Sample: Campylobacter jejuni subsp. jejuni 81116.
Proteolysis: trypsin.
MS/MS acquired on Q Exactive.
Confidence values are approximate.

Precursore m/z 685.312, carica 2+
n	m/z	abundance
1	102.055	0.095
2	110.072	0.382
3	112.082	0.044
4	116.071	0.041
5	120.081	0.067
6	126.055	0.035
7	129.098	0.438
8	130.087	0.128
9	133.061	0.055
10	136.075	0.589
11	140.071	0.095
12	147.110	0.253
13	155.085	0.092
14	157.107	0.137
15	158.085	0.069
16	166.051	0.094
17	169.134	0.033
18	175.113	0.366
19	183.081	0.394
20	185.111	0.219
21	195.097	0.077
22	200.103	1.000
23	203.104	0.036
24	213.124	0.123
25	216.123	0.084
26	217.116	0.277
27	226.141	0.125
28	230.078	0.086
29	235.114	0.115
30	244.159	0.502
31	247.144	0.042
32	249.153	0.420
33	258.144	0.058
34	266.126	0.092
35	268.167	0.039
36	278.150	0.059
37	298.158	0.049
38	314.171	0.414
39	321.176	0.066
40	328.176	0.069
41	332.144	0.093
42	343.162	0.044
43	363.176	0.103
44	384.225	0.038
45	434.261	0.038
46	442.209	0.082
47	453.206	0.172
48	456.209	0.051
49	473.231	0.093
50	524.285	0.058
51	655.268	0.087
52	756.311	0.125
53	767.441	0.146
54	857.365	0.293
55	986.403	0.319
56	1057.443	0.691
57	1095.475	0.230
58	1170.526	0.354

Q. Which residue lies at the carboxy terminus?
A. Residue: arginine (R).

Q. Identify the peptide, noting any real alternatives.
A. AQIAETTSDYDR, 99%

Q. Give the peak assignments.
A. 102.055 immonium E, 136.075 immonium Y, 157.107 y1-H2O, 200.103 b2, 314.171 internal IAE, 332.144 internal ETT, 384.225 b4, 453.206 y3, 655.268 y5, 756.311 y6, 857.365 y7, 986.403 y8, 1057.443 y9, 1170.526 y10

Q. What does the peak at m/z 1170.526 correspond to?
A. m/z 1170.526 represents y10, namely the last 10 residues (IAETTSDYDR), charge 1+.

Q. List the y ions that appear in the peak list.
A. y3, y5, y6, y7, y8, y9 and y10.